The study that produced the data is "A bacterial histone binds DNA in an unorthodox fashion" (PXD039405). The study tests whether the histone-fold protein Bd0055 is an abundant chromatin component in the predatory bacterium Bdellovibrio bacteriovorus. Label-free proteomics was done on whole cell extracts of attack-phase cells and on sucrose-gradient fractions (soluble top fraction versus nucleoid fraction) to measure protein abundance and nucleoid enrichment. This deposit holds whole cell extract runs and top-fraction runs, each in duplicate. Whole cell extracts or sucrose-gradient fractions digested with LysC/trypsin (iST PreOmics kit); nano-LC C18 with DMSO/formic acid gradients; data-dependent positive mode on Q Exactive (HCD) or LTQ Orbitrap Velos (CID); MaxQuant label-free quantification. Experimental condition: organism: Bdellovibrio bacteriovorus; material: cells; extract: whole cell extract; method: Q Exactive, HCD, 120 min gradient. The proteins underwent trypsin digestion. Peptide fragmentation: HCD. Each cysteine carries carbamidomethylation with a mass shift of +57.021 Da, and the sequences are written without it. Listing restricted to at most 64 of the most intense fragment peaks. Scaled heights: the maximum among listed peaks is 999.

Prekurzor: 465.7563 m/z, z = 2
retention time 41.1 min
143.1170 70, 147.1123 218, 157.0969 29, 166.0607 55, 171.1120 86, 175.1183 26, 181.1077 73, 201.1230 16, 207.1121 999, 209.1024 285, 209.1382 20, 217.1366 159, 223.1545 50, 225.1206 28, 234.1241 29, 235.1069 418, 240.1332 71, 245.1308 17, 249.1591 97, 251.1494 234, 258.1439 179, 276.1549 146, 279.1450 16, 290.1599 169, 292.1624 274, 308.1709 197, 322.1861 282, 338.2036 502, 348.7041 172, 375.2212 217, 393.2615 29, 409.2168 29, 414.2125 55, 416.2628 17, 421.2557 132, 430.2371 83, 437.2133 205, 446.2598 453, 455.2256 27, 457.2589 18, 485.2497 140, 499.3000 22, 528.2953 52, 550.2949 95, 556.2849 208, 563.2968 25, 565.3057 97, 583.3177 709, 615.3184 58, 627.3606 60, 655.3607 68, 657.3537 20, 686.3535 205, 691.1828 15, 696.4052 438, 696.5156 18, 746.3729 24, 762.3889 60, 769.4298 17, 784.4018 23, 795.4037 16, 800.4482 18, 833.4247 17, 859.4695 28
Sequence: AYIHAVEK (99%)
Calculated mass: 929.4971 Da
Precursor mass error: +1.1 ppm
Share of listed intensity explained: 76%
Bond coverage: 7 of 7
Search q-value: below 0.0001
From protein: Large ribosomal subunit protein bL20 (rplT, Q6MMK3)
Position in protein: 31-38
Protein's organism: Bdellovibrio bacteriovorus
Precursor neutral mass: 929.498 Da
Stretches of unproven order: none
Peaks accounted for: 147.1123 y1, 181.1077 internal-HA-CO, 207.1121 a2, 209.1024 internal-HA, 223.1545 internal-IH-CO, 234.1241 b4-H2O(2+), 235.1069 b2, 251.1494 internal-IH, 258.1439 y2-H2O, 276.1549 y2, 292.1624 y5(2+), 308.1709 internal-HAV, 322.1861 internal-IHA, 348.7041 y6(2+), 375.2212 y3, 414.2125 internal-YIH, 421.2557 internal-IHAV, 430.2371 y7(2+), 437.2133 internal-HAVE, 446.2598 y4, 485.2497 b4, 528.2953 a5, 556.2849 b5, 565.3057 y5-H2O, 583.3177 y5, 627.3606 a6, 655.3607 b6, 696.4052 y6, 784.4018 b7, 859.4695 y7
Further peaks fit a co-eluting peptide: VAAQM[+15.9949]GLAR/2 at m/z 466.75, with 171.1120 b2, 175.1183 y1, 416.2628 y4, 563.2968 y5, 762.3889 y7, 833.4247 y8